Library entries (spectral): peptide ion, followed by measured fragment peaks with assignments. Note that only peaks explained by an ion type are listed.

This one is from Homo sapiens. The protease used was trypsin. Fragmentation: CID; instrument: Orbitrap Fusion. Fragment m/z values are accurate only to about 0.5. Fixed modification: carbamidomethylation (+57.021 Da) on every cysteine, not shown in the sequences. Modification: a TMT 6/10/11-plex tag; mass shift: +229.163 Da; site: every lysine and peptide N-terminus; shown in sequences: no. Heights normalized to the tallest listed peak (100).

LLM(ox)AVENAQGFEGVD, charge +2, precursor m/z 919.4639
> m/z = 419.2; h = 11; assignment = y4+
> m/z = 456.3; h = 12; assignment = b2+
> m/z = 603.4; h = 10; assignment = b3+
> m/z = 623.3; h = 26; assignment = y6+
> m/z = 751.3; h = 30; assignment = y7+
> m/z = 773.5; h = 70; assignment = b5+
> m/z = 822.3; h = 18; assignment = y8+
> m/z = 902.6; h = 43; assignment = b6+
> m/z = 903.5; h = 9; assignment = b6+ isotope
> m/z = 910.5; h = 23; assignment = parent-H2O++
> m/z = 936.4; h = 17; assignment = y9+
> m/z = 1016.5; h = 27; assignment = b7+
> m/z = 1065.4; h = 36; assignment = y10+
> m/z = 1066.5; h = 8; assignment = y10+ isotope
> m/z = 1087.6; h = 59; assignment = b8+
> m/z = 1088.6; h = 12; assignment = b8+ isotope
> m/z = 1198.8; h = 7; assignment = b9-NH3+
> m/z = 1215.7; h = 100; assignment = b9+
> m/z = 1216.7; h = 22; assignment = b9+ isotope
> m/z = 1272.7; h = 17; assignment = b10+
> m/z = 1382.6; h = 8; assignment = y13+
> m/z = 1419.8; h = 39; assignment = b11+
> m/z = 1420.8; h = 11; assignment = b11+ isotope
> m/z = 1548.9; h = 16; assignment = b12+
Confidence: high, 99%

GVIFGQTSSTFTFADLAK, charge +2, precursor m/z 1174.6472
> m/z = 358.2; h = 13; assignment = a2+ or y1-H2O+
> m/z = 376.3; h = 33; assignment = y1+
> m/z = 386.3; h = 29; assignment = b2+
> m/z = 447.3; h = 24; assignment = y2+
> m/z = 499.3; h = 48; assignment = b3+
> m/z = 500.3; h = 13; assignment = b3+ isotope
> m/z = 560.4; h = 100; assignment = y3+
> m/z = 561.5; h = 19; assignment = y3+ isotope
> m/z = 646.4; h = 41; assignment = b4+
> m/z = 675.4; h = 20; assignment = y4+
> m/z = 703.4; h = 19; assignment = b5+
> m/z = 746.5; h = 24; assignment = y5+
> m/z = 803.6; h = 11; assignment = a6+
> m/z = 831.5; h = 49; assignment = b6+
> m/z = 832.6; h = 21; assignment = b6+ isotope
> m/z = 893.5; h = 23; assignment = y6+
> m/z = 932.6; h = 31; assignment = b7+
> m/z = 933.6; h = 12; assignment = b7+ isotope
> m/z = 994.6; h = 42; assignment = y7+
> m/z = 995.7; h = 17; assignment = y7+ isotope
> m/z = 1001.5; h = 12; assignment = b8-H2O+
> m/z = 1019.6; h = 23; assignment = b8+
> m/z = 1020.6; h = 12; assignment = b8+ isotope
> m/z = 1106.6; h = 21; assignment = b9+
> m/z = 1141.8; h = 38; assignment = y8+
> m/z = 1142.7; h = 20; assignment = y8+ isotope
> m/z = 1166.0; h = 30; assignment = parent-H2O++
> m/z = 1189.7; h = 12; assignment = b10-H2O+
> m/z = 1207.7; h = 17; assignment = b10+
> m/z = 1208.7; h = 15; assignment = b10+ isotope
> m/z = 1242.7; h = 18; assignment = y9+
> m/z = 1329.8; h = 33; assignment = y10+
> m/z = 1330.8; h = 20; assignment = y10+ isotope
> m/z = 1336.7; h = 18; assignment = b11-H2O+
> m/z = 1354.8; h = 19; assignment = b11+
> m/z = 1416.9; h = 32; assignment = y11+
> m/z = 1417.8; h = 28; assignment = y11+ isotope
> m/z = 1455.9; h = 15; assignment = b12+
> m/z = 1456.9; h = 15; assignment = b12+ isotope
> m/z = 1517.8; h = 39; assignment = y12+
> m/z = 1518.9; h = 27; assignment = y12+ isotope
> m/z = 1645.9; h = 12; assignment = y13+
> m/z = 1702.9; h = 37; assignment = y14+
> m/z = 1703.9; h = 29; assignment = y14+ isotope
> m/z = 1789.0; h = 53; assignment = b15+
> m/z = 1790.0; h = 56; assignment = b15+ isotope
> m/z = 1850.0; h = 26; assignment = y15+
> m/z = 1850.9; h = 28; assignment = y15+ isotope
> m/z = 1973.0; h = 14; assignment = b17+
> m/z = 1974.0; h = 19; assignment = b17+ isotope
Confidence: high, 99%

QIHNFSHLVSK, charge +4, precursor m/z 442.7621
> m/z = 304.7; h = 10; assignment = b3++
> m/z = 365.4; h = 26; assignment = b7+++
> m/z = 376.3; h = 16; assignment = y1+
> m/z = 377.2; h = 4; assignment = y1+ isotope
> m/z = 403.0; h = 54; assignment = b8+++
> m/z = 407.0; h = 43; assignment = y5++
> m/z = 436.2; h = 44; assignment = b9+++
> m/z = 463.3; h = 97; assignment = y2+
> m/z = 464.3; h = 16; assignment = y2+ isotope
> m/z = 471.4; h = 6; assignment = b2+
> m/z = 524.2; h = 8; assignment = y7++
> m/z = 538.5; h = 29; assignment = b7-H2O++
> m/z = 547.4; h = 100; assignment = b7++
> m/z = 562.4; h = 39; assignment = y3+
> m/z = 563.3; h = 10; assignment = y3+ isotope
> m/z = 581.0; h = 16; assignment = y8++
> m/z = 604.1; h = 41; assignment = b8++
> m/z = 812.6; h = 8; assignment = y5+
> m/z = 813.5; h = 5; assignment = y5+ isotope
Confidence: high, 99%

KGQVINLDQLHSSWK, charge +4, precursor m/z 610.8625
> m/z = 376.3; h = 23; assignment = y1+
> m/z = 386.9; h = 7; assignment = b3++
> m/z = 436.5; h = 10; assignment = b4++
> m/z = 437.4; h = 22; assignment = y5++
> m/z = 492.9; h = 12; assignment = b5++
> m/z = 558.0; h = 10; assignment = y7++
> m/z = 562.4; h = 23; assignment = y2+
> m/z = 563.4; h = 11; assignment = y2+ isotope
> m/z = 569.2; h = 59; assignment = b11+++
> m/z = 598.1; h = 63; assignment = b12+++
> m/z = 615.4; h = 8; assignment = y8++
> m/z = 649.4; h = 32; assignment = y3+
> m/z = 650.4; h = 11; assignment = y3+ isotope
> m/z = 664.2; h = 100; assignment = b8++
> m/z = 728.1; h = 77; assignment = b9++
> m/z = 736.4; h = 62; assignment = y4+
> m/z = 737.4; h = 27; assignment = y4+ isotope
> m/z = 784.6; h = 87; assignment = b10++
> m/z = 835.1; h = 4; assignment = y12++
> m/z = 855.4; h = 6; assignment = y5-H2O+
> m/z = 873.4; h = 12; assignment = y5+
> m/z = 874.5; h = 4; assignment = y5+ isotope
Confidence: high, 99%